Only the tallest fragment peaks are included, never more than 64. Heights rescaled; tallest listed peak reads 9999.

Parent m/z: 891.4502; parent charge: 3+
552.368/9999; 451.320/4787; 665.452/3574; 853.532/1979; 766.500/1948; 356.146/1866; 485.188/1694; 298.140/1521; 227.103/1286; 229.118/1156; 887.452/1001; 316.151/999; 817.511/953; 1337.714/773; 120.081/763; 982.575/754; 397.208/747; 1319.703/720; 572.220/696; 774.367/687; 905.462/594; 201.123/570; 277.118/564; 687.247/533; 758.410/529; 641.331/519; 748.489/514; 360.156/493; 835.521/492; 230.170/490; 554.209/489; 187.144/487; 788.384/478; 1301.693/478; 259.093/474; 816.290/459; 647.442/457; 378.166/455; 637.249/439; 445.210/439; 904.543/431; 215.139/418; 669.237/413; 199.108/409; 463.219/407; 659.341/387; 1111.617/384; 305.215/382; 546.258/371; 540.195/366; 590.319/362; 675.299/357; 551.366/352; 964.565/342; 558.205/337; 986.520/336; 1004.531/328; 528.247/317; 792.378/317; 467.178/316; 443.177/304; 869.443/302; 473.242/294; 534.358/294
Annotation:
* 120.081 = immonium F
* 187.144 = internal-TL-CO
* 199.108 = internal-PE-CO
* 201.123 = a2
* 215.139 = internal-TL
* 227.103 = internal-PE
* 229.118 = b2
* 259.093 = internal-EE
* 277.118 = internal-FE
* 298.140 = b3-H2O
* 305.215 = whole tag
* 316.151 = b3
* 356.146 = internal-PEE
* 360.156 = internal-FET-H2O
* 378.166 = internal-FET
* 397.208 = b4-H2O
* 443.177 = internal-SPEE
* 451.320 = y1
* 463.219 = internal-ESVF
* 485.188 = internal-PEEE
* 534.358 = y2-H2O
* 552.368 = y2
* 572.220 = internal-PEEES
* 647.442 = y3-H2O
* 665.452 = y3
* 748.489 = y4-H2O
* 766.500 = y4
* 774.367 = b7-H2O
* 792.378 = b7
* 835.521 = y5-H2O
* 853.532 = y5
* 887.452 = b8-H2O
* 905.462 = b8
* 964.565 = y6-H2O
* 982.575 = y6
* 986.520 = b9-H2O
* 1004.531 = b9
* 1111.617 = y7
* 1319.703 = y9-H2O
* 1337.714 = y9
Ranked matches:
1. VESVFETLVEDSPEEESTLTK(+304.21) - confident, 99%
PTMs: a TMTpro tag on K21
Precursor error: -0.0 ppm
Intensity explained: 82%
Bonds covered: 13 of 20
Order not fixed by the main ion series: V1-E2, V4-T7, E10-S12, P13-E14

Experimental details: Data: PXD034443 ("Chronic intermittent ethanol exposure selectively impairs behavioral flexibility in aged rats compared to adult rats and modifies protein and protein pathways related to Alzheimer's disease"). Organism(s): Rattus norvegicus. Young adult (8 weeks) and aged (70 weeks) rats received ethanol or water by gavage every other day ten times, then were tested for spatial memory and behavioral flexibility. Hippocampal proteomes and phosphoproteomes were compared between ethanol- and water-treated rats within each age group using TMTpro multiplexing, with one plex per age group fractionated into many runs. Conditions of this sample: material: hippocampus; time: young adult (8 weeks old at start); tmt mix: ethanol gavage and water gavage rats; fraction: 5. The digesting enzyme was trypsin. Tandem mass spectra were obtained on Q Exactive HF.